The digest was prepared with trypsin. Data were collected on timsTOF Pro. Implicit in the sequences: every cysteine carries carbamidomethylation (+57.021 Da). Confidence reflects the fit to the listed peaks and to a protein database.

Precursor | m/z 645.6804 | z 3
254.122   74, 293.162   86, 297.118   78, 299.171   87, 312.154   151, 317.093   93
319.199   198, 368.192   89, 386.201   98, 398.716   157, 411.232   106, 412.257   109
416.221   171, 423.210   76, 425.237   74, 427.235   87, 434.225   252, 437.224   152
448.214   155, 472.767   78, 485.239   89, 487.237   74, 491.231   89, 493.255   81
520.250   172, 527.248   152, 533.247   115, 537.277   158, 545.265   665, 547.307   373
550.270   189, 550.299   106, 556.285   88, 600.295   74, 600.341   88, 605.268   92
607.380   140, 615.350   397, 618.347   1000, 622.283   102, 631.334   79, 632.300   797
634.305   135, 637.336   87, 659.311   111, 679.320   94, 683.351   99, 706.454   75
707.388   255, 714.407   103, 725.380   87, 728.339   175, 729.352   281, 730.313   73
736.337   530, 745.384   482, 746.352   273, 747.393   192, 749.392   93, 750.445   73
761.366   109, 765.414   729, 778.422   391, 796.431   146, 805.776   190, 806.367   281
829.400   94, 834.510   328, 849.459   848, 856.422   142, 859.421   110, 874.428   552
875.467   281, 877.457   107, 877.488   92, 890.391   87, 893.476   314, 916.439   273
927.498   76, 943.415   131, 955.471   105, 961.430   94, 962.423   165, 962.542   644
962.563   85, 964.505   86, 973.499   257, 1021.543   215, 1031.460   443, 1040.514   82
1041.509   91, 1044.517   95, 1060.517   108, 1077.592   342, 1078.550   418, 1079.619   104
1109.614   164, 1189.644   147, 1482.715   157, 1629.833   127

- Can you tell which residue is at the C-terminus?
  Arginine, R.

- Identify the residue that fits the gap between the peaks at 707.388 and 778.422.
  With a residue mass of 71.037, alanine (A) matches the gap of 71.034.

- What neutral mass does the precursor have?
  1934.019 Da, i.e. (m/z − 1.00728) × 3.

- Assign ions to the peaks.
  448.214 → y4
545.265 → y5 +P
632.300 → y6 +S
745.384 → y7 +L
874.428 → y8 +E
973.499 → y9 +V
537.277 → b5
707.388 → b7 +GL
778.422 → b8 +A
849.459 → b9 +A
425.237 → b9++
962.542 → b10 +L
856.422 → y8-H2O
955.471 → y9-H2O
520.250 → b5-NH3
416.221 → b9-H2O++
472.767 → b10-H2O++

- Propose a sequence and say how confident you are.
  TLAHNGLAALVELSPDTGR
Confidence in the match: confident
Probable co-eluting peptide: LNIASCSLGGAQFALDTAK/3 at m/z 646.33, with y3 319.199, b4 412.257, y4 434.225, y5 547.307, y6 618.347, b7 746.352, y7 765.414, y8 893.476, y9 964.505, b11 1044.517, y11 1078.550